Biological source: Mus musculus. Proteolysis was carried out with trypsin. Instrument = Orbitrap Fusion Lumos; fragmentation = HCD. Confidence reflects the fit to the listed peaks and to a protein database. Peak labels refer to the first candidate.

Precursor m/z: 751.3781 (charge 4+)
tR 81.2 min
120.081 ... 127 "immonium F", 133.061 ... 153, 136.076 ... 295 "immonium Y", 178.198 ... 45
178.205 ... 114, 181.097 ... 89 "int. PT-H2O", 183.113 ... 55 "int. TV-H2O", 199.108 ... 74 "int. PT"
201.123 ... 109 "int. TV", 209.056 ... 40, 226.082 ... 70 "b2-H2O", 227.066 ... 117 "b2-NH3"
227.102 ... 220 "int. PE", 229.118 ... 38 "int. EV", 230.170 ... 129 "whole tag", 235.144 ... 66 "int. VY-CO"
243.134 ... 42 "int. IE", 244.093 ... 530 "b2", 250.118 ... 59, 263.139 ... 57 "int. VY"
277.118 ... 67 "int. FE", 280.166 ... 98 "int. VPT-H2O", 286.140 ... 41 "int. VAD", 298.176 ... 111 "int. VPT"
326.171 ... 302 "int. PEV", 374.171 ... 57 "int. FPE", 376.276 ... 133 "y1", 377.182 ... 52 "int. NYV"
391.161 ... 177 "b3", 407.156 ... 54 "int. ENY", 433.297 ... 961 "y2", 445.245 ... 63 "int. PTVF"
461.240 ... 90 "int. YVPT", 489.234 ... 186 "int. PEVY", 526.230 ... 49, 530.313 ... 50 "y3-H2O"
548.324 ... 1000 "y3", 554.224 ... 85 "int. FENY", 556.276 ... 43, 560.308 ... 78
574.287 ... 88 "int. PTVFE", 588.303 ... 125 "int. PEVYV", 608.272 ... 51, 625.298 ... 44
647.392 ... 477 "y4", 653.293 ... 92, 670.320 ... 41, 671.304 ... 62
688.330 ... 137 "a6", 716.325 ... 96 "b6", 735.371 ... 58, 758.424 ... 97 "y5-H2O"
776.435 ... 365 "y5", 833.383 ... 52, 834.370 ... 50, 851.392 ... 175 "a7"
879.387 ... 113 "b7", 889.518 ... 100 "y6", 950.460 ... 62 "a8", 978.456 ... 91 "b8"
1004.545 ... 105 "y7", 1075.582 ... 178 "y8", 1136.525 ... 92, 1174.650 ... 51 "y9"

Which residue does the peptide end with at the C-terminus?
K = lysine.

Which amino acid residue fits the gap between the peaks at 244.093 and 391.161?
The distance between the peaks is 147.068, which fits the residue mass of phenylalanine (F), 147.068.

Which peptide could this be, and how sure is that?
DQFPEVYVPTVFENYVADIEVDGK[+229.1629], probability 99%

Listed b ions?
b2, b3, b6, b7 and b8.

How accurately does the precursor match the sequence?
Theory gives m/z 751.3773; the error is then +1.1 ppm.